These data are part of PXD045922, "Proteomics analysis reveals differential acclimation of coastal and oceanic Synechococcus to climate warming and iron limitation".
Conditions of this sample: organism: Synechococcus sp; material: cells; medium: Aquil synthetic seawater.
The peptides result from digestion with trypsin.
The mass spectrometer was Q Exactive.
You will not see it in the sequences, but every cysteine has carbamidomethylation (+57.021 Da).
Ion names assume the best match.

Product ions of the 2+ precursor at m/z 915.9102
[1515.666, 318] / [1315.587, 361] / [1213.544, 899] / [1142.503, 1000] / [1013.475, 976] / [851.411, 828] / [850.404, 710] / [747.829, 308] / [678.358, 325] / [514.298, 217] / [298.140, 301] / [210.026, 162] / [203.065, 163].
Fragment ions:
y6+ 678.358
y8+ +GD 850.404
y9+ +Y 1013.475
y10+ +E 1142.503
y11+ +A 1213.544
y14+ +SNT 1515.666
b2+ +DS 203.065
b3-H2O+ 298.140
Leading candidate: DSISNTAEYGDYVSGPR (confidence 90%)
Formula: C77H115N21O31
Bond coverage: 7 of 16
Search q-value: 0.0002